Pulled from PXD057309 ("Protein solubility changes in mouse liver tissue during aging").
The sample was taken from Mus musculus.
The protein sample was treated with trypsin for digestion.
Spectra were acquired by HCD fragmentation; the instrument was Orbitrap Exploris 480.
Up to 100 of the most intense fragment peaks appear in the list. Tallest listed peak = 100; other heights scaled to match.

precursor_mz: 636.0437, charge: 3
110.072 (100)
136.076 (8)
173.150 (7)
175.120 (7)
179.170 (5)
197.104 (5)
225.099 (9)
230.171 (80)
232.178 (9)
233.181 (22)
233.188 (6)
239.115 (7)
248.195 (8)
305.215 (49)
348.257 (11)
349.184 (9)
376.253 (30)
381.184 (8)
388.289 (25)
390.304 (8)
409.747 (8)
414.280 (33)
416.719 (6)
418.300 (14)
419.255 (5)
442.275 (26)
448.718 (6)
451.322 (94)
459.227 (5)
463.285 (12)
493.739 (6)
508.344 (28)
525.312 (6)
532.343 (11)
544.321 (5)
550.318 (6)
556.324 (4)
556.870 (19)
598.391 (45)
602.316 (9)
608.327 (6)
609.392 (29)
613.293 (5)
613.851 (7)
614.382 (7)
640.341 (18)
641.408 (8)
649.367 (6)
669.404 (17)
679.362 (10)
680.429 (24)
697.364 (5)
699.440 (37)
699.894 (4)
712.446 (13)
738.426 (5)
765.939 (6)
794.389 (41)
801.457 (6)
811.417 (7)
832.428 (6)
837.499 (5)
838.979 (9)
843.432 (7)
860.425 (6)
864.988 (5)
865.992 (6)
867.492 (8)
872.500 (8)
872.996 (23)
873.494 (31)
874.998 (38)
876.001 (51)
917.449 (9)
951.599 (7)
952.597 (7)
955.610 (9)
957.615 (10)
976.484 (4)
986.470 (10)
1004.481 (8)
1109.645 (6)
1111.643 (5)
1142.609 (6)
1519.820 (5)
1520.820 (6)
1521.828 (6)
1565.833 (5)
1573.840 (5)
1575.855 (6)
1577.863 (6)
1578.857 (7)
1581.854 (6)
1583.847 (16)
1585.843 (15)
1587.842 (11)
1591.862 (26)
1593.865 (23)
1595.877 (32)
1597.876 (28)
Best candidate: (+304.21)-ASSEDK(+304.21)ATGK(+304.21)
Est. probability: 99%
Close rivals: none found
PTMs: a TMTpro tag on the N-terminus, a TMTpro tag on K6 and a TMTpro tag on K10
Calculated monoisotopic mass: 1905.0989 Da
Share of listed intensity explained: 25%
Backbone bonds with an ion: 9 of 9
Observed mass: 1905.109 Da
Order not shown by the fragments: none
Interpreted peaks: 305.215 [intact tag], 348.257 [a(1)], 376.253 [b(1)], 451.322 [y(1)], 463.285 [b(2)], 508.344 [y(2)], 550.318 [b(3)], 556.870 [y(5)(2+)], 609.392 [y(3)], 613.851 [b(6)(2+)], 614.382 [y(6)(2+)], 649.367 [b(7)(2+)], 679.362 [b(4)], 680.429 [y(4)], 699.894 [b(8)(2+)], 765.939 [y(9)(2+)], 794.389 [b(5)]